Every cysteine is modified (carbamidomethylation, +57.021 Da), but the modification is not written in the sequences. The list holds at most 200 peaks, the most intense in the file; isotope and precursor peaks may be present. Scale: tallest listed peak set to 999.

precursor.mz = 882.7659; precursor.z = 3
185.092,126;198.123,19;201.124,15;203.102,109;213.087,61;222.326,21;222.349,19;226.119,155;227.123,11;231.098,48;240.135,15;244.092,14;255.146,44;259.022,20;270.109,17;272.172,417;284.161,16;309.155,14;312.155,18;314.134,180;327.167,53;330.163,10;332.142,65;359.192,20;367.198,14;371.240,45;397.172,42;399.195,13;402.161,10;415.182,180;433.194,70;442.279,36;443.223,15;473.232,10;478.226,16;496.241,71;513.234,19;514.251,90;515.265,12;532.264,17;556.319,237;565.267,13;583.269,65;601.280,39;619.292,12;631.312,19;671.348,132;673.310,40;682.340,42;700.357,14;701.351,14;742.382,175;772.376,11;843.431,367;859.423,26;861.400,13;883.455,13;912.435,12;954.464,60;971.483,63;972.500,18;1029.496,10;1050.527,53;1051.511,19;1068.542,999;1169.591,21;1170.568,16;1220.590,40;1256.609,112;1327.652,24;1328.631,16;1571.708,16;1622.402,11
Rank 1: TTETVSVTEKNEASTPQTADNAVPR, high, 99%
Modified residues: none | Monoisotopic mass: 2645.2780 Da | Error: -0.8 ppm | Backbone bonds with an ion: 16 of 24 | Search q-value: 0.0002 | From protein: Zinc finger CHCC-type domain-containing protein (BJF96_g1803, A0A2J8DWP6) | Organism: Verticillium dahliae | Precursor neutral mass: 2645.276 Da | Residues the ladder does not order: V7-E12, A13-S14, P24-R25
Assignments:
b2-H2O 185.092
PQ-CO internal 198.123
TV internal 201.124
b2 203.102
TE-H2O internal 213.087
PQ internal 226.119
PQ internal 13C 227.123
TE internal 231.098
NE internal 244.092
y2-NH3 255.146
y2 272.172
TPQ-H2O internal 309.155
ETV-H2O internal 312.155
b3-H2O 314.134
TPQ internal 327.167
ETV internal 330.163
b3 332.142
TEK internal 359.192
y3 371.240
NEAS internal 402.161
b4-H2O 415.182
b4 433.194
y4 442.279
KNEA internal 443.223
TEKN internal 473.232
b5-H2O 514.251
b5 532.264
y5 556.319
b6-H2O 601.280
b6 619.292
y6 671.348
b7-H2O 700.357
y7 742.382
y8 843.431
y9-NH3 954.464
y9 971.483
y10-H2O 1050.527
y10-NH3 1051.511
y10 1068.542
y11 1169.591
y13 1327.652

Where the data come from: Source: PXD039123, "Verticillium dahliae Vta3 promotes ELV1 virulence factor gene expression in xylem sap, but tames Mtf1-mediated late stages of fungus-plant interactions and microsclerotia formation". Taxon: Verticillium dahliae JR2. The sample: strain: JR2; material: mycelium; medium: potato dextrose medium; time: 5 days growth; extract: GFP-Trap pull-down eluate. Proteins were digested with trypsin. For these measurements the instrument was Q Exactive HF. Charge deconvolution was applied to those fragments whose charge was readable.